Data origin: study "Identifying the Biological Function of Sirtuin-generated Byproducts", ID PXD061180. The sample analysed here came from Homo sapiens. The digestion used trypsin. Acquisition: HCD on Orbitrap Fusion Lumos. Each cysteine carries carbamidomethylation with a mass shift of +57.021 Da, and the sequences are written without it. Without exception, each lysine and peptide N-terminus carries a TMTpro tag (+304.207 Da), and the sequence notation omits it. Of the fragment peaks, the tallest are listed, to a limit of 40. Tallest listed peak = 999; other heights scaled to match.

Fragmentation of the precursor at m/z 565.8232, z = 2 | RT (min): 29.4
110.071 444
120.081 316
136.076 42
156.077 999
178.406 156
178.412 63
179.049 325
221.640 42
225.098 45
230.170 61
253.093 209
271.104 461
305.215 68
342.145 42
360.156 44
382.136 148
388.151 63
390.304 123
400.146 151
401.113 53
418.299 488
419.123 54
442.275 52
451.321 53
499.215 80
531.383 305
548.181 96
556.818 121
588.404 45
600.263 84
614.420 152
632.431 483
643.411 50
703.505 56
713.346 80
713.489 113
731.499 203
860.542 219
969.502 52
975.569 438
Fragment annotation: 156.077: y(1); 418.299: b(1); 632.431: b(3); 271.104: y(2); 110.071: Imm-H; 975.569: b(6); 531.383: b(2); 860.542: b(5); 253.093: y(2)-H2O; 731.499: b(4); 614.420: b(3)-H2O; 400.146: y(3); 382.136: y(3)-H2O; 390.304: a(1); 556.818: p-H2O++; 713.489: b(4)-H2O; 600.263: y(5); 499.215: y(4); 713.346: y(6); 305.215: intact tag; 703.505: a(4)
Top candidate: ILTVEDH
Confidence: almost certain, 98%
Modifications: only the fixed ones
Calculated mass: 1129.6304 Da
Precursor mass error: +1.3 ppm
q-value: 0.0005
Measured neutral mass: 1129.632 Da
Termini: one end was not made by the enzyme
Residues the ladder does not order: none